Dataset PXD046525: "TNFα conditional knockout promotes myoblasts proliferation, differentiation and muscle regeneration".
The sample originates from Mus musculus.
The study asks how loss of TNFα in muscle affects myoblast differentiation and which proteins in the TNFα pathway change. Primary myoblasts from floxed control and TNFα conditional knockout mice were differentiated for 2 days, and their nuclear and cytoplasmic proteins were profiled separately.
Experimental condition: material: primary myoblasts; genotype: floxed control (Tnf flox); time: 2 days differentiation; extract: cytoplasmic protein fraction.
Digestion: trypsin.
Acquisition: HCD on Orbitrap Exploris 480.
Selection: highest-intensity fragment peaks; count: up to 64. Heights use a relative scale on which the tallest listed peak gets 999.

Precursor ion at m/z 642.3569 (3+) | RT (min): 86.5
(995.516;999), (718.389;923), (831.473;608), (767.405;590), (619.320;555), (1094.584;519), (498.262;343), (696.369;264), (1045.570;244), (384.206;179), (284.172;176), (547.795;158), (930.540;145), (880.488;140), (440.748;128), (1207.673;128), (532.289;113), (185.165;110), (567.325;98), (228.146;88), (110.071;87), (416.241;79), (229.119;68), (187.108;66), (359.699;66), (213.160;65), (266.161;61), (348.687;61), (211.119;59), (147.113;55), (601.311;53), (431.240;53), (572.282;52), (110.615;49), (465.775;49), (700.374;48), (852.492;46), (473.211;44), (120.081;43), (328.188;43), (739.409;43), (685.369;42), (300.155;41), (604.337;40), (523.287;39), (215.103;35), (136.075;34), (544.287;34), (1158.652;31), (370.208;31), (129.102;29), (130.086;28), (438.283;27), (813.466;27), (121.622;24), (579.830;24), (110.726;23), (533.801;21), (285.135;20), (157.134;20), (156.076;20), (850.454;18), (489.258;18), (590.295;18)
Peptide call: ARPLEEALDVIVSTFHK
Posterior probability: 99%
Modifications: none
Intensity explained: 95%
Bonds covered: 14 of 16
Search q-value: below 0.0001
Protein's organism: Mus musculus
Measured neutral mass: 1924.049 Da
Residues whose order the peaks leave open: A1-R2, P3-L4
Identified fragments: y1+ +K = 147.113; y2+ +H = 284.172; y3+ +F = 431.240; y4+ +T = 532.289; y5+ +S = 619.320; y6+ +V = 718.389; y6++ = 359.699; y7+ +I = 831.473; y7++ = 416.241; y8+ +V = 930.540; y8++ = 465.775; y9+ +D = 1045.570; y9++ = 523.287; y10+ +L = 1158.652; y10++ = 579.830; b2+ +AR = 228.146; b4+ +PL = 438.283; b5+ +E = 567.325; b6+ +E = 696.369; b6++ = 348.687; b7+ +A = 767.405; b7++ = 384.206; b8+ +L = 880.488; b8++ = 440.748; b9+ +D = 995.516; b9++ = 498.262; b10+ +V = 1094.584; b10++ = 547.795; b11+ +I = 1207.673; b11++ = 604.337; y1-H2O+ = 129.102; y1-NH3+ = 130.086; y2-H2O+ = 266.161; y5-H2O+ = 601.311; y6-H2O+ = 700.374; y7-H2O+ = 813.466; b2-NH3+ = 211.119; b9-H2O++ = 489.258; a7+ = 739.409; a8+ = 852.492; internal VI-CO = 185.165; internal VS = 187.108; internal VI = 213.160; internal DV = 215.103; internal LD = 229.119; internal FH = 285.135; internal ALD = 300.155; internal LDV = 328.188; internal STFH = 473.211; immonium H = 110.071; immonium F = 120.081